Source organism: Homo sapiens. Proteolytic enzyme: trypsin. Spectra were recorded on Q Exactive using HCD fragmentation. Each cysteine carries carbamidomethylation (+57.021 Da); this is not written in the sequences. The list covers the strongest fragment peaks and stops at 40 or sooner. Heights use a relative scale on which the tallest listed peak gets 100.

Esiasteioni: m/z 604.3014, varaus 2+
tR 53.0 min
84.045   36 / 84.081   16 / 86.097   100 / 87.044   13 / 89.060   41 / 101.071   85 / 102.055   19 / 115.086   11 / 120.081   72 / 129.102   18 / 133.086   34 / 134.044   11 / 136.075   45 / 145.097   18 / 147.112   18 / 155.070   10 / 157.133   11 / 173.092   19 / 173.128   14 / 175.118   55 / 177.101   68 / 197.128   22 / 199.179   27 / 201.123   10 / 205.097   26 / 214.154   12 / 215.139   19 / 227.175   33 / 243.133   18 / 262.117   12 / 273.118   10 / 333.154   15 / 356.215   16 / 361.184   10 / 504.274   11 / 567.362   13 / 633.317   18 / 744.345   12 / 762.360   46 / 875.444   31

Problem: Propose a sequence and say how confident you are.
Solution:
1) GFQIEETIDR [near certain]

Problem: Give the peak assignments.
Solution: y1 = 175.118; y4 = 504.274; y5 = 633.317; y6 = 762.360; y7 = 875.444; b2 = 205.097; b3 = 333.154; y2-NH3 = 273.118; y6-H2O = 744.345; a2 = 177.101; internal TI-H2O = 197.128; internal TI = 215.139; internal IE = 243.133; E-H2O immonium = 84.045; L/I immonium = 86.097; Q immonium = 101.071; E immonium = 102.055; F immonium = 120.081